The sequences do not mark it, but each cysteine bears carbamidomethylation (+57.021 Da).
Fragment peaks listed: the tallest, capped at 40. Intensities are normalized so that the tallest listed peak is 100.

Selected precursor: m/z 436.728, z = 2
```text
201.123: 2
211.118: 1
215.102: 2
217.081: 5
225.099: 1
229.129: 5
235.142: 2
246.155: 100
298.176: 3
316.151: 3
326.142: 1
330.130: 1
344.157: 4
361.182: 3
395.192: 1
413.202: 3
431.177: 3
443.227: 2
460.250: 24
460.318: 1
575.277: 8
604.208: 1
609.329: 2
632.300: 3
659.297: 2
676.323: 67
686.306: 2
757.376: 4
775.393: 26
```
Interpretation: PVTDVDAR - confident, 99%
Calculated mass: 871.4399 Da
Explained intensity: 95%
Cleavages seen: 6 of 7
Protein match: Phycobiliprotein ApcE (apcE, O68973)
Location: 694-701
Peptide ends: one end was not made by the enzyme
Residues the ladder does not order: A7-R8
Peak identities:
```text
201.123: 2 = internal VT
211.118: 1 = none
215.102: 2 = internal DV
217.081: 5 = internal TD
225.099: 1 = none
229.129: 5 = y2-NH3
235.142: 2 = none
246.155: 100 = y2
298.176: 3 = b3
316.151: 3 = internal VTD
326.142: 1 = none
330.130: 1 = internal DVD
344.157: 4 = y3-NH3
361.182: 3 = y3
395.192: 1 = b4-H2O
413.202: 3 = b4
431.177: 3 = internal TDVD
443.227: 2 = y4-NH3
460.250: 24 = y4
460.318: 1 = none
575.277: 8 = y5
604.208: 1 = none
609.329: 2 = none
632.300: 3 = none
659.297: 2 = y6-NH3
676.323: 67 = y6
686.306: 2 = none
757.376: 4 = y7-H2O
775.393: 26 = y7
```

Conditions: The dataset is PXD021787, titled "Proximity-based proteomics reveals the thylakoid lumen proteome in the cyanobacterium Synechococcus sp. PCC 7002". Organisms in this study: Synechococcus sp. and Picosynechococcus sp. PCC 7002. Sample details: strain: PCC 7002; material: cells; medium: A+ medium, 37 °C, continuous light; treatment: biotin-phenol 2.5 mM 30 min then H2O2 10 mM 1 min (APEX2 labelling); extract: streptavidin enrichment of biotinylated proteins, on-bead trypsin digest. The digesting enzyme was trypsin. The instrument used was Q Exactive HF-X. The peak lists were processed by MaxQuant, which moves fragments of known charge to their 1+ m/z.